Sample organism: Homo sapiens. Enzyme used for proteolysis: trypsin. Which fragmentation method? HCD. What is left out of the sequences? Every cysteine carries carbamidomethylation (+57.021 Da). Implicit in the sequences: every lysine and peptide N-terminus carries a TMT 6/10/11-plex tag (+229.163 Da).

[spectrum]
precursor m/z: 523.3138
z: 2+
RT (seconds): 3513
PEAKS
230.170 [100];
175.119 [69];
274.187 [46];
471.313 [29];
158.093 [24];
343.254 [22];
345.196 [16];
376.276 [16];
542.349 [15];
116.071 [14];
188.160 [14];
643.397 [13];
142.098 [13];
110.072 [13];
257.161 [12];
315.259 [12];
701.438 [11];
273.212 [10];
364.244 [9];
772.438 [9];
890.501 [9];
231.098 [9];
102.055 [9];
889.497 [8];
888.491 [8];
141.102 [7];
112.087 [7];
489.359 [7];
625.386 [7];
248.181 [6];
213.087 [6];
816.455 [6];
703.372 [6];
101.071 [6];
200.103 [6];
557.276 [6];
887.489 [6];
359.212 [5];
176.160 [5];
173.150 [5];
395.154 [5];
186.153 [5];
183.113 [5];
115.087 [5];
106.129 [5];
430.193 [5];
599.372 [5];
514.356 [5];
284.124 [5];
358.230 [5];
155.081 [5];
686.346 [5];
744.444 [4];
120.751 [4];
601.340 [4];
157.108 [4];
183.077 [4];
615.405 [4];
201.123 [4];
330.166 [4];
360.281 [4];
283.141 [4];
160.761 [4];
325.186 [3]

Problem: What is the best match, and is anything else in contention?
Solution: LQATEVR [99%]

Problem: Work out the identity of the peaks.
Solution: 230.170 (intact tag); 175.119 (y1); 274.187 (y2); 471.313 (b2); 158.093 (y1-NH3); 343.254 (b1); 542.349 (b3); 643.397 (b4); 257.161 (y2-NH3); 315.259 (a1); 772.438 (b5); 102.055 (immonium E); 112.087 (immonium R-NH3); 625.386 (b4-H2O); 703.372 (y6); 101.071 (immonium Q); 430.193 (QATE internal); 514.356 (a3); 686.346 (y6-NH3); 744.444 (a5); 157.108 (y1-H2O); 615.405 (a4); 330.166 (TEV internal)